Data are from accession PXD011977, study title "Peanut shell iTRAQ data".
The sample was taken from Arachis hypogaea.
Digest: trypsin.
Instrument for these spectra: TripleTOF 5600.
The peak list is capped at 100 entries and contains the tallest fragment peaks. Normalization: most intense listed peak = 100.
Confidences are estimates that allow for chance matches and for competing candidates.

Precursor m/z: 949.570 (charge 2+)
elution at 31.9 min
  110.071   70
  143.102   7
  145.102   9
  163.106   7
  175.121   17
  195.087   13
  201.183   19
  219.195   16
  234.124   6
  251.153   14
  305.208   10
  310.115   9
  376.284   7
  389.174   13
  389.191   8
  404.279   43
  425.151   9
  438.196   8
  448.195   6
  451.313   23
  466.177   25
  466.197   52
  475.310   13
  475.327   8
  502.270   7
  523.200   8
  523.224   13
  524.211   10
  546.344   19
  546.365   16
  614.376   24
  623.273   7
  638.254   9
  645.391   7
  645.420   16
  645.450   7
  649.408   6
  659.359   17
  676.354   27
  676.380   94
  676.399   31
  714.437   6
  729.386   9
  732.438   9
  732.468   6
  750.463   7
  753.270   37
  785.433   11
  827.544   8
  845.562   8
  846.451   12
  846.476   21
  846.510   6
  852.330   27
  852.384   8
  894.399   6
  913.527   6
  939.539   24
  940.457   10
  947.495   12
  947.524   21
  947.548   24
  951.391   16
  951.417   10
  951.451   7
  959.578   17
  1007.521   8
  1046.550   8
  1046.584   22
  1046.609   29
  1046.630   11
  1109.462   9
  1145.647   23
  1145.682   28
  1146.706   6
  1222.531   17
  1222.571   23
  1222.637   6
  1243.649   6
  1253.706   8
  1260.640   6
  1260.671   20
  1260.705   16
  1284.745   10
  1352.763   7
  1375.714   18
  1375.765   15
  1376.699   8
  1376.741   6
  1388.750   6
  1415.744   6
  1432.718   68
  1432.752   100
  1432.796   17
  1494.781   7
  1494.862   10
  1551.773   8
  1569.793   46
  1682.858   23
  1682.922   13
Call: (itraq8)-VAAVSLNPIDYK(itraq8), strong, 90%
Mods: an iTRAQ 8-plex tag on the N-terminus and an iTRAQ 8-plex tag on K12
Chemical formula: C73[13C]14H144N20[15N]2O24
Monoisotopic mass: 1897.1134 Da
Intensity explained: 15%
Bond coverage: 8 of 11
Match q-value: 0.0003
Observed mass: 1897.125 Da
Assignments: cleaved tag at 305.208; a1 at 376.284; b1 at 404.279; y1 at 451.313; b2 at 475.327; b3 at 546.365; y2 at 614.376; b4 at 645.420; b5-18 at 714.437; b5 at 732.468; b6-18 at 827.544; y5 at 939.539; b7 at 959.578; y8 at 1253.706; b10 at 1284.745; y9 at 1352.763; y11 at 1494.862